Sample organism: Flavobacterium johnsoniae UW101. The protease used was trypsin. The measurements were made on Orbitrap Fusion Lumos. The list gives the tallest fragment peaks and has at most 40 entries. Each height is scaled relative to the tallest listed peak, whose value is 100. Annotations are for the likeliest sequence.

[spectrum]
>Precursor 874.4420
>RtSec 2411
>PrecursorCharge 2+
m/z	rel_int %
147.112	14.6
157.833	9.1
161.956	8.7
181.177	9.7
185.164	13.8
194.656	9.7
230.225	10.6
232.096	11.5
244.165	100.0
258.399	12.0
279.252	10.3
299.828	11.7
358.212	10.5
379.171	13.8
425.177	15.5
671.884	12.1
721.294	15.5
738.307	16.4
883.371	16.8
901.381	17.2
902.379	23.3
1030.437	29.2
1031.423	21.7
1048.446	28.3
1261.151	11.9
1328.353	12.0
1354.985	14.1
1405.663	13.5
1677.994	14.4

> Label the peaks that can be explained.
- y1, 147.11
- y2, 244.17
- internal-FPL, 358.21
- b4, 425.18
- b7-17, 721.29
- b7, 738.31
- b8-18, 883.37
- b8, 901.38
- b9-18, 1030.44
- b9-17, 1031.42
- b9, 1048.45
- b12, 1405.66

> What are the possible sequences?
ETGHQNAYFPLFVPK (confident)

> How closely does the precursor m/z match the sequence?
Error -2.0 ppm vs. calculated m/z 874.4438.

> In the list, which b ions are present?
b4, b7, b8, b9 and b12.

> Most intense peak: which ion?
The peak at m/z 244.165 comes from y2, that is, the last 2 residues (PK), charge 1+.